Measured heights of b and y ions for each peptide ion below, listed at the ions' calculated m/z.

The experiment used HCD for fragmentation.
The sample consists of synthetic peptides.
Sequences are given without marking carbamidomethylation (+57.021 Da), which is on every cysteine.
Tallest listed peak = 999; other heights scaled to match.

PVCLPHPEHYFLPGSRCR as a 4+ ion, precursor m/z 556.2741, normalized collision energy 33
- 759.867: 999 = y12 2+
- 876.923: 450 = y14 2+
- 675.989: 330 = y16 3+
- 584.951: 270 = y14 3+
- 246.129: 250 = y3 2+
- 506.914: 220 = y12 3+
- 646.819: 210 = y10 2+
- 197.128: 170 = b2
- 709.012: 160 = y17 3+
- 578.283: 130 = y4
- 357.159: 120 = b3
- 175.119: 100 = y1
- 552.600: 100 = y13 3+
- 828.397: 100 = y13 2+
- 567.296: 90 = b5
- 431.549: 80 = y10 3+
- 711.341: 80 = y11 2+
- 732.357: 80 = y6
- 470.243: 70 = b4
- 496.758: 70 = y8 2+
- 704.355: 50 = b6
- 622.646: 40 = y15 3+
- 366.682: 30 = y6 2+
- 933.465: 30 = y15 2+
- 335.150: 20 = y2
- 423.224: 20 = y7 2+

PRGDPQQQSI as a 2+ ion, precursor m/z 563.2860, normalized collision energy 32
- 426.210: 999 = b4
- 651.321: 949 = b6
- 779.379: 719 = b7
- 390.193: 450 = b7 2+
- 219.134: 390 = y2
- 907.438: 360 = b8
- 326.164: 310 = b6 2+
- 454.223: 300 = b8 2+
- 497.739: 300 = b9 2+
- 132.102: 210 = y1
- 1028.512: 210 = y9
- 254.161: 110 = b2
- 523.262: 110 = b5
- 994.470: 100 = b9
- 700.362: 90 = y6
- 347.193: 80 = y3
- 514.760: 70 = y9 2+
- 262.135: 50 = b5 2+

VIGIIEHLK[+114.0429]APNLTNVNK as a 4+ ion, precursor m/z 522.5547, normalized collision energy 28
- 625.686: 999 = y16 3+
- 450.251: 799 = y8 2+
- 575.315: 789 = y5
- 899.495: 659 = y8
- 852.973: 589 = y14 2+
- 663.380: 500 = y11 2+
- 213.160: 470 = b2
- 688.399: 370 = y6
- 474.267: 280 = y4
- 796.431: 230 = y13 2+
- 938.026: 220 = y16 2+
- 802.442: 200 = y7
- 970.532: 190 = y9
- 261.156: 180 = y2
- 568.985: 180 = y14 3+
- 731.910: 180 = y12 2+
- 485.769: 170 = y9 2+
- 147.113: 100 = y1
- 606.679: 100 = y15 3+
- 360.224: 90 = y3
- 909.515: 90 = y15 2+
- 807.472: 80 = b14 2+
- 606.838: 70 = y10 2+
- 270.181: 60 = b3
- 700.406: 60 = b12 2+
- 288.161: 30 = y5 2+
- 344.703: 30 = y6 2+
- 383.265: 30 = b4
- 756.948: 30 = b13 2+
- 864.494: 30 = b15 2+

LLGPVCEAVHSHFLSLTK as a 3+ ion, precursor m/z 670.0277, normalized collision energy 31
- 891.454: 999 = y16 2+
- 764.882: 599 = y13 2+
- 862.943: 240 = y15 2+
- 814.417: 230 = y14 2+
- 227.175: 220 = b2
- 1069.579: 190 = y9
- 932.520: 140 = y8
- 248.160: 130 = y2
- 448.277: 120 = y4
- 947.996: 110 = y17 2+
- 684.867: 100 = y12 2+
- 620.346: 80 = y11 2+
- 708.429: 80 = y6
- 147.113: 70 = y1
- 845.488: 70 = y7
- 284.197: 60 = b3
- 535.293: 60 = y9 2+
- 1168.647: 60 = y10
- 1239.684: 60 = y11
- 561.361: 50 = y5
- 361.245: 40 = y3
- 1368.727: 40 = y12
- 1528.758: 40 = y13
- 423.248: 20 = y7 2+
- 466.764: 20 = y8 2+
- 780.903: 10 = b14 2+

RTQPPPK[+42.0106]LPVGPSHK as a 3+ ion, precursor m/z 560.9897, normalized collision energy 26
- 721.399: 999 = y7
- 361.203: 500 = y7 2+
- 424.243: 450 = b7 2+
- 847.478: 380 = b7
- 960.562: 320 = b8
- 480.785: 210 = b8 2+
- 525.278: 210 = y5
- 386.215: 170 = b3
- 834.483: 130 = y8
- 417.745: 60 = y8 2+
- 624.346: 60 = y6
- 290.664: 50 = b5 2+
- 242.137: 40 = b4 2+
- 468.257: 40 = y4
- 529.311: 40 = b9 2+
- 648.377: 40 = y12 2+
- 1004.589: 30 = y9
- 1101.641: 30 = y10
- 147.113: 20 = y1
- 483.267: 20 = b4
- 578.846: 20 = b10 2+
- 599.851: 20 = y11 2+
- 284.172: 10 = y2
- 339.190: 10 = b6 2+
- 551.324: 10 = y10 2+

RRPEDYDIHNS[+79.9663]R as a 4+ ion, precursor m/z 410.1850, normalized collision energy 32
- 466.715: 999 = b7 2+
- 327.670: 230 = b5 2+
- 523.257: 80 = b8 2+
- 409.201: 50 = b6 2+
- 175.119: 40 = y1
- 297.113: 30 = y4 2+
- 270.156: 20 = b4 2+
- 353.655: 10 = y5 2+
- 593.219: 10 = y4

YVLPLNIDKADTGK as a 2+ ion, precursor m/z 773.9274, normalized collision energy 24
- 586.320: 999 = y11 2+
- 642.862: 539 = y12 2+
- 1171.632: 500 = y11
- 263.139: 410 = b2
- 376.223: 110 = b3
- 305.182: 90 = y3
- 1284.716: 70 = y12
- 961.495: 60 = y9
- 734.368: 50 = y7
- 619.341: 40 = y6
- 1242.673: 40 = b11
- 147.113: 30 = y1
- 847.452: 30 = y8
- 1074.579: 30 = y10
- 204.134: 20 = y2
- 692.396: 20 = y13 2+
- 491.246: 10 = y5
- 928.514: 10 = b8

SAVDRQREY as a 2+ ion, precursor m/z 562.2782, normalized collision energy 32
- 376.196: 999 = y5 2+
- 159.076: 300 = b2
- 407.220: 280 = b7 2+
- 471.741: 250 = b8 2+
- 595.283: 150 = y4
- 182.081: 100 = y1
- 529.273: 90 = b5
- 467.225: 70 = y3
- 258.145: 50 = b3
- 433.709: 50 = y6 2+
- 483.244: 50 = y7 2+
- 518.762: 40 = y8 2+
- 657.331: 40 = b6
- 373.172: 20 = b4
- 866.411: 20 = y6
- 311.124: 10 = y2

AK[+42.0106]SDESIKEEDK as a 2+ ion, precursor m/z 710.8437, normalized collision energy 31
- 1179.538: 999 = y10
- 242.150: 559 = b2
- 675.325: 240 = y11 2+
- 648.320: 200 = y5
- 1092.505: 190 = y9
- 848.436: 170 = y7
- 262.140: 150 = y2
- 977.479: 150 = y8
- 520.225: 140 = y4
- 329.182: 130 = b3
- 147.113: 110 = y1
- 1159.548: 80 = b10
- 590.272: 70 = y10 2+
- 391.182: 60 = y3
- 761.404: 60 = y6
- 1274.575: 50 = b11
- 444.209: 40 = b4
- 1030.505: 40 = b9
- 573.251: 10 = b5
- 773.368: 10 = b7